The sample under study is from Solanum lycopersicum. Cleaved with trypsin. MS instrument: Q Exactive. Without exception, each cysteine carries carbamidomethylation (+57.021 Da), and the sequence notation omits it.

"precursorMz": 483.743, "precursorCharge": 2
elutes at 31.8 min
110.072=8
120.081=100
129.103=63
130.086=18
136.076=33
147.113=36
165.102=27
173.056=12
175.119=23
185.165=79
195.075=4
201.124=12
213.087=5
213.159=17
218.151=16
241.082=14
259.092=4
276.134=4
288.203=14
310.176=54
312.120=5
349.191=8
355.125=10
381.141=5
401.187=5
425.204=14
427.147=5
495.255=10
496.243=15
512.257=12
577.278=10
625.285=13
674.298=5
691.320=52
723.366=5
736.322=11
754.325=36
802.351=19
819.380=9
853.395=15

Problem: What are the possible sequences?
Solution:
1. LVEEADYK - 99%

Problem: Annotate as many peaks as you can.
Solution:
147.113  y1 +K
310.176  y2 +Y
425.204  y3 +D
496.243  y4 +A
625.285  y5 +E
754.325  y6 +E
853.395  y7 +V
213.159  b2 +LV
129.103  y1-H2O
130.086  y1-NH3
736.322  y6-H2O
185.165  a2
241.082  internal EE-H2O
259.092  internal EE
136.076  imm. Y

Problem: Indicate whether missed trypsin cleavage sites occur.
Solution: There are none.

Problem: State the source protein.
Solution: Eukaryotic translation initiation factor 3 subunit J (LOC101255357, A0A3Q7F4A6), residues 90 to 97.